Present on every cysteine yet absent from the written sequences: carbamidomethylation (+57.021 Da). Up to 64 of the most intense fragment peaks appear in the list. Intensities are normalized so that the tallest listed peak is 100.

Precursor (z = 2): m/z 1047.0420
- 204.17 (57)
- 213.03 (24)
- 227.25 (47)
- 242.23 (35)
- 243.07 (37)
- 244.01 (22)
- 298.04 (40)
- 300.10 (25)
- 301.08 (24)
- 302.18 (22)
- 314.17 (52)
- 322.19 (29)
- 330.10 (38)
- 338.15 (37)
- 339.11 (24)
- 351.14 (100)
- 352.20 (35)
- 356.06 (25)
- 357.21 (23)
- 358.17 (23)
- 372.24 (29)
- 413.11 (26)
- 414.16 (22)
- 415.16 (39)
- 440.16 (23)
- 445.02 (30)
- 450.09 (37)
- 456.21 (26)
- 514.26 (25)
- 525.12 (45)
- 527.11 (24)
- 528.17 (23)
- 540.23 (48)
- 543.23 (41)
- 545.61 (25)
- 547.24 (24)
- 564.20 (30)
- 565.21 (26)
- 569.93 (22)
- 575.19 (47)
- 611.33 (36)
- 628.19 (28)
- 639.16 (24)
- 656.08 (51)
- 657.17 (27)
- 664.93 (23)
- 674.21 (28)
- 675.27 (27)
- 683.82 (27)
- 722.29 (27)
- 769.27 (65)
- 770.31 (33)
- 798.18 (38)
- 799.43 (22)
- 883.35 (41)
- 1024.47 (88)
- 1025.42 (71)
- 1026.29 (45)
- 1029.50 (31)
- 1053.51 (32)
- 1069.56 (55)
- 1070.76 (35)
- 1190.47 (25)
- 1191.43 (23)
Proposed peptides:
* KLN[Deamidated]GELINWPESFNVFGK - probable
Modified residues: deamidation on N3
Precursor error: +3.1 ppm
Bonds covered: 11 of 17
Taxon: Bacillus subtilis
Residues whose order the peaks leave open: K1-L2, N3-E5, P10-E11, S12-F13, G17-K18
Fragment matches: y2 204.17 | b2 242.23 | y3 351.14 | y3 13C 352.20 | y4 450.09 | b5-H2O 525.12 | b5 543.23 | y5-NH3 547.24 | y5 564.20 | a6 628.19 | b6-NH3 639.16 | b6 656.08 | b6 13C 657.17 | b7 769.27 | b7 13C 770.31 | y7 798.18 | b8 883.35 | y9 1024.47 | y9 13C 1025.42 | b9 1069.56

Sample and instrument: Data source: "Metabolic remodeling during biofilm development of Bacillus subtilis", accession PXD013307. The biological material was derived from Bacillus subtilis subsp. subtilis NCIB 3610 = ATCC 6051 = DSM 10. Experimental condition: strain: NCIB 3610; material: pellicle biofilm cells; time: 28 h. The digesting enzyme was trypsin. Precursor fragmentation: HCD. Fragment m/z values are accurate only to about 0.5.